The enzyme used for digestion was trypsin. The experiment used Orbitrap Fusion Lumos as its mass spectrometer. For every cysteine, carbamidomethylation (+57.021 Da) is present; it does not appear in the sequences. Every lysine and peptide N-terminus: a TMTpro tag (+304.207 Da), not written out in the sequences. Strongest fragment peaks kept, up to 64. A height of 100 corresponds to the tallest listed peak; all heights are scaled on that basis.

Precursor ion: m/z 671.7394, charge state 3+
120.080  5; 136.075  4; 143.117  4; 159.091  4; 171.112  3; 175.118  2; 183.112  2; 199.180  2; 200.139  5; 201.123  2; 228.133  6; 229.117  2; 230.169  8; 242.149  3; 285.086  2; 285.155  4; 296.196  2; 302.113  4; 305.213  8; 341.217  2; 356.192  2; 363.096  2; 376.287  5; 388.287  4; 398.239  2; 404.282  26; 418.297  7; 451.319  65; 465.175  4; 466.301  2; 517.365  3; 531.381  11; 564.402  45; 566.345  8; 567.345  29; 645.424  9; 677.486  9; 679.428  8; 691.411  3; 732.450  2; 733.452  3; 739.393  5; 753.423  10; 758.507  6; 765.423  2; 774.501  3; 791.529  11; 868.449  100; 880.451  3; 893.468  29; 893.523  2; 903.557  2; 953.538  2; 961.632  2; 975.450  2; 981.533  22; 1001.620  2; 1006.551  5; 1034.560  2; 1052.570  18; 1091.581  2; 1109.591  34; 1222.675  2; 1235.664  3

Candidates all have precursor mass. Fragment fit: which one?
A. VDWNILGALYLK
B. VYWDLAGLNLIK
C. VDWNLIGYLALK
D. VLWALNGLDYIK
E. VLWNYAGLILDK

VYWDLAGLNLIK, choice B. b and y ion matches: 3 for A, 13 for B, 3 for C, 5 for D and 5 for E.

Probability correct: 99%
Marked peaks: Y immonium at 136.075, internal GL-CO at 143.117, W immonium at 159.091, internal GL at 171.112, internal LN-CO at 200.139, internal DL-CO at 201.123, internal LN at 228.133, internal DL at 229.117, internal LAG at 242.149, internal GLN at 285.155, internal WD at 302.113, intact tag at 305.213, internal LNL at 341.217, internal AGLN at 356.192, a1 at 376.287, internal GLNL at 398.239, b1 at 404.282, y1 at 451.319, internal YWD at 465.175, y2 at 564.402, b2 at 567.345, y3 at 677.486, b3 at 753.423, y4-NH3 at 774.501, y4 at 791.529, b4 at 868.449, a5 at 953.538, y6 at 961.632, b5 at 981.533, b6-H2O at 1034.560, b6 at 1052.570, b7-H2O at 1091.581, b7 at 1109.591, b8 at 1222.675